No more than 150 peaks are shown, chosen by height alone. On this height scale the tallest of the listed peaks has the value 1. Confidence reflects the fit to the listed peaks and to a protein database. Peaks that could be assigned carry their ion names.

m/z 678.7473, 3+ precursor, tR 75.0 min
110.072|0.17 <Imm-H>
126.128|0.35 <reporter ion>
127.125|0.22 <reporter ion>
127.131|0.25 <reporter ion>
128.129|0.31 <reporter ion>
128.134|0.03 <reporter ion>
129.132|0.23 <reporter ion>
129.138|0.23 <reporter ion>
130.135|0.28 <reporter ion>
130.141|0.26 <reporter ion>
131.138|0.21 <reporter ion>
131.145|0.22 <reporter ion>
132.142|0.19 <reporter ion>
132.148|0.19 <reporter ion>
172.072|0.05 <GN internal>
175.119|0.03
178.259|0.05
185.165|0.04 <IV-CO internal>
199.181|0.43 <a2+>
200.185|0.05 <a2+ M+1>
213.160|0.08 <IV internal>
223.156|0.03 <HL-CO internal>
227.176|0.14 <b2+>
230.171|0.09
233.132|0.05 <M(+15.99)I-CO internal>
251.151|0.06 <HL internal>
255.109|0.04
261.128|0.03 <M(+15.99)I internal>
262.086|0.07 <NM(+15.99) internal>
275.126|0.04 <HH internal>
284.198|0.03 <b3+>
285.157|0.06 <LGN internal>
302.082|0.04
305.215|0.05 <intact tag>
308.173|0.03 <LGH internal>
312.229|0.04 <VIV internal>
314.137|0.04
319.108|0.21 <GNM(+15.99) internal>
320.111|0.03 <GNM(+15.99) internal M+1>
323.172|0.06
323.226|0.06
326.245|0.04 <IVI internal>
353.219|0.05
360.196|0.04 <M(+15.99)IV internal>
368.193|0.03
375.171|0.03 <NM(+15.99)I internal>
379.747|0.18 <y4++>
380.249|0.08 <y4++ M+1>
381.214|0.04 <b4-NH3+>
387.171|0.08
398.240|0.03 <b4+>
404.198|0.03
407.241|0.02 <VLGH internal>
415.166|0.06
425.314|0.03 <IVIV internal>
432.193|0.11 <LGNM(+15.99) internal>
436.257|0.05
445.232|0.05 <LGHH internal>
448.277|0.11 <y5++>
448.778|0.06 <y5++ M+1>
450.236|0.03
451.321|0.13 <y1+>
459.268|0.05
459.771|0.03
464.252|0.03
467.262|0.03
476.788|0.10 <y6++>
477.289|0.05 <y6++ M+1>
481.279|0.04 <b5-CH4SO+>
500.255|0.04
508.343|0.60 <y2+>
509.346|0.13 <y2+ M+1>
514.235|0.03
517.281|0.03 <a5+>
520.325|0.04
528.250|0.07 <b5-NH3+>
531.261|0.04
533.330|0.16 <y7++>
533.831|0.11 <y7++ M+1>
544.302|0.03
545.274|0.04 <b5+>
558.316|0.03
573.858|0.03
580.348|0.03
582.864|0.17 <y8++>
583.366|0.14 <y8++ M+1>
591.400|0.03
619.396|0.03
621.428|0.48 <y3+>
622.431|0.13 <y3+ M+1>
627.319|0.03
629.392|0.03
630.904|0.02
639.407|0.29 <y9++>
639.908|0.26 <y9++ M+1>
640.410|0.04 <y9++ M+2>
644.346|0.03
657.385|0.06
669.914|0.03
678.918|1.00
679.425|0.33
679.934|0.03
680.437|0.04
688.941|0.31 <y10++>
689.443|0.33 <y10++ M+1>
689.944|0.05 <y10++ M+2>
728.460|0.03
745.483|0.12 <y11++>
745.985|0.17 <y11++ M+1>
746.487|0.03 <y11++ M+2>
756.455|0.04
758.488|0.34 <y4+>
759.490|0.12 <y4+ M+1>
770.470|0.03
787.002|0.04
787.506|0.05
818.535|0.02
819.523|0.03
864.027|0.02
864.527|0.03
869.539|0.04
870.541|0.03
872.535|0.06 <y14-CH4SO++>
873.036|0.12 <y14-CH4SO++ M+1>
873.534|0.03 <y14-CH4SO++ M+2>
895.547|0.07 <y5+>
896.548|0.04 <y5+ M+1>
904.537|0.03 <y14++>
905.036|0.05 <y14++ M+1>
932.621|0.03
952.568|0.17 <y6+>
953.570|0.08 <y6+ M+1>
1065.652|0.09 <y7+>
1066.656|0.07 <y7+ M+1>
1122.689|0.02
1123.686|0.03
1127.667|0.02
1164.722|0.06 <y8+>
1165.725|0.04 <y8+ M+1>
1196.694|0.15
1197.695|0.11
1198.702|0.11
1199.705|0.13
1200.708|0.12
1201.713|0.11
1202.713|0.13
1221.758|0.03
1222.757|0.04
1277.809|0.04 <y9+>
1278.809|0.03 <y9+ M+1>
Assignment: LLGNM(+15.99)IVIVLGHHLGK(+304.21) (confidence 0.99)
Modifications: oxidation on M5 and a TMTpro tag on K16
Formula: C87[13C]7H161N23[15N]2O22S
Intensity explained: 72%
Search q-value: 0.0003
Stretches of unproven order: none

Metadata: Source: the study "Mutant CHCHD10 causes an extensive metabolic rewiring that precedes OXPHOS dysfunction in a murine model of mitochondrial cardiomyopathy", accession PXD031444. organism=Mus musculus. Recorded for this sample: material: heart. For digestion, trypsin was used. Spectra from Orbitrap Fusion Lumos, fragmentation method HCD.